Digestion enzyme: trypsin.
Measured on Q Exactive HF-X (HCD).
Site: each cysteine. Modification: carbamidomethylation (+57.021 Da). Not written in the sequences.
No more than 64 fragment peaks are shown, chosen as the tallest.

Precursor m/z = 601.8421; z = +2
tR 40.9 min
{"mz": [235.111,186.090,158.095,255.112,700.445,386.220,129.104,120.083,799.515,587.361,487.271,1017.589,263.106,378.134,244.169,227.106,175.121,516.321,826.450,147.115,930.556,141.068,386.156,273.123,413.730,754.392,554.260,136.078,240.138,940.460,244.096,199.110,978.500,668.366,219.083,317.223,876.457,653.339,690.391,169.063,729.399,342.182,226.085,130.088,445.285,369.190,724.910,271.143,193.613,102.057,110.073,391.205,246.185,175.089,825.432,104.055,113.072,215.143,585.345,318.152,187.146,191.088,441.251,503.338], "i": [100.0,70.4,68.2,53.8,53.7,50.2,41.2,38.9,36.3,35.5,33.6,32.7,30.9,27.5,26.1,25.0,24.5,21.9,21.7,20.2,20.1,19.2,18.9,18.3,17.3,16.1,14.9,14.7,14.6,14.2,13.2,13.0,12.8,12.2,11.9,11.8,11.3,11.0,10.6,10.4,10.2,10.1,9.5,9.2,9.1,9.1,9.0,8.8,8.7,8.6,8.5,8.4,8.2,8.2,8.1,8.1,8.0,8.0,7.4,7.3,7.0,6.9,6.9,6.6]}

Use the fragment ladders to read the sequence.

The precursor m/z of 601.8421 at charge 2+ translates to a neutral mass of 1201.670 Da.

y series read C-terminus first; origin at water plus a proton (19.018):
y1 147.115: +128.097 = K
y2 246.185: +99.070 = V
y3 317.223: +71.038 = A
y4 445.285: +128.062 = Q
y5 516.321: +71.036 = A
y6 587.361: +71.040 = A
y7 700.445: +113.084 = L/I
y8 799.515: +99.070 = V
y9 930.556: +131.041 = M
y10 1017.589: +87.033 = S
MH+ exceeds the last y ion by 185.09, corresponding to a gap consistent with A + N, or G + Q

Start at 1.007 (a proton) and follow the b series from the N-terminus:
b2 186.090: +185.083 = a gap consistent with A + N, or G + Q
b3 273.123: +87.033 = S

What the steps support is [185.083]SMVLAAQAVK; they leave the rest open. L stands for leucine or isoleucine, which have the same mass.

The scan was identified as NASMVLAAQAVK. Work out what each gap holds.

- NA: calculated 185.080, observed 185.083
Calculated mass 1201.649 Da; observed 1201.670 Da.

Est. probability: 0.99
Fragment assignments: 104.055: imm. M | 129.104: y1-H2O | 130.088: y1-NH3 | 147.115: y1 | 158.095: a2 | 169.063: b2-NH3 | 186.090: b2 | 191.088: internal-SM-CO | 219.083: internal-SM | 246.185: y2 | 255.112: b3-H2O | 271.143: internal-AAQ | 273.123: b3 | 317.223: y3 | 318.152: internal-SMV | 342.182: internal-AAQA | 386.156: b4-H2O | 445.285: y4 | 516.321: y5 | 587.361: y6 | 700.445: y7 | 799.515: y8 | 930.556: y9 | 1017.589: y10
Probably co-isolated: DFDATVYM[+15.9949]PK (2+), giving 244.169: y2 | 263.106: b2 | 378.134: b3 | 391.205: y3 | 653.339: y5 | 754.392: y6 | 825.432: y7 | 940.460: y8